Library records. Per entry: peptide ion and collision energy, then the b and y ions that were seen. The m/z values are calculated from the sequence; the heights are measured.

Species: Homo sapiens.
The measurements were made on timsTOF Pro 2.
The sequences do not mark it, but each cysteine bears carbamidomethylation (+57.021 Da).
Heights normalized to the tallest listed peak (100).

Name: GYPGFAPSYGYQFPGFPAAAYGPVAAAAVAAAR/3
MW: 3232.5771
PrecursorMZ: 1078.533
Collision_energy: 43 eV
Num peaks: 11
558.336 74 y6
593.272 100 b6
629.373 74 y7
700.410 55 y8
749.412 80 y17^2
771.447 47 y9
899.984 42 y20^2
940.420 51 b9
967.568 50 y11
1024.590 12 y12
1147.589 60 y24^2

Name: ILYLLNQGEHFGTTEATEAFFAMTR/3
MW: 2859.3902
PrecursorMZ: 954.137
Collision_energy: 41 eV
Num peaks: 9
390.239 100 b3
973.441 40 y17^2
1073.508 27 y9
1123.003 61 y20^2
1144.546 10 y10
1179.545 69 y21^2
1181.631 22 b10
1227.602 52 b22^2
1317.618 52 y23^2

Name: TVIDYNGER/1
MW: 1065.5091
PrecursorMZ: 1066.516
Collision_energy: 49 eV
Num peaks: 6
361.183 65 y3
429.234 22 b4
592.298 63 b5
638.289 96 y5
706.341 99 b6
753.316 100 y6

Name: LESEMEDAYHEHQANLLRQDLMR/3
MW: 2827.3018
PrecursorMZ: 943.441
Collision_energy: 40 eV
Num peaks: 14
243.134 29 b2
419.243 61 y3
459.209 37 b4
579.824 45 y9^2
590.249 14 b5
679.372 68 y11^2
834.319 33 b7
880.952 13 y14^2
998.003 100 y16^2
1055.516 33 y17^2
1120.037 31 y18^2
1185.557 35 y19^2
1205.540 39 b20^2
1471.579 33 b12